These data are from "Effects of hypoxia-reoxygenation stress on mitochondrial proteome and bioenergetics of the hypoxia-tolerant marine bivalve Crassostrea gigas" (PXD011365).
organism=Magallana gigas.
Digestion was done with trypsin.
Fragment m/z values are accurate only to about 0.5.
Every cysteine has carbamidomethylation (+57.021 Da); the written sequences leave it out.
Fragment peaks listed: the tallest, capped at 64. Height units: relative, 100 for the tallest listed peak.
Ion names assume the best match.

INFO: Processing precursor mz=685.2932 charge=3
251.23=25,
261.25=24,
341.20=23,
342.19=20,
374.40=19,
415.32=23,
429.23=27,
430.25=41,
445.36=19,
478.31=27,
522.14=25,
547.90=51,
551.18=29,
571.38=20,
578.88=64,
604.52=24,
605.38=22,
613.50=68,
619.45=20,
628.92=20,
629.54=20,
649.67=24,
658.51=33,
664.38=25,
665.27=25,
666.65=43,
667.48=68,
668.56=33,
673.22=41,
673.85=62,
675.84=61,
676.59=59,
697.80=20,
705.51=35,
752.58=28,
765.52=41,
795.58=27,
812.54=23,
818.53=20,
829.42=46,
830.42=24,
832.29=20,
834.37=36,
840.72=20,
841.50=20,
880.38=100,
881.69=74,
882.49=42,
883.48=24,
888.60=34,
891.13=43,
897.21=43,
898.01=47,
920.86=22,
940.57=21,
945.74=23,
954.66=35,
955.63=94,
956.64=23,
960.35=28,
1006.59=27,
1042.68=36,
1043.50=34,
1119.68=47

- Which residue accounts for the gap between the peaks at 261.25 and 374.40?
  Difference 113.15, in line with leucine or isoleucine (L/I) (residue mass 113.08).

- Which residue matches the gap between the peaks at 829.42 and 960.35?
  The interval measures 130.93 and matches methionine (M), residue mass 131.04.

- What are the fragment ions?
  y2 at 261.25, y3 at 374.40, y4 at 445.36, y9(2+) at 547.90, b4 at 551.18, b9-H2O(2+) at 578.88, y10-H2O(2+) at 604.52, y10(2+) at 613.50, b5-H2O at 664.38, b5-NH3 at 665.27, y12(2+) at 752.58, y6 at 765.52, b6 at 829.42, b6 iso1 at 830.42, y7 at 880.38, b14-H2O(2+) at 888.60, y14(2+) at 891.13, b15(2+) at 954.66, b7 at 960.35

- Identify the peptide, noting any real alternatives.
  - SWNYMFMTLDCCAINK	0.99

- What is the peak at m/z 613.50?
  m/z 613.50: y10(2+), the last 10 residues (MTLDCCAINK), charge 2+.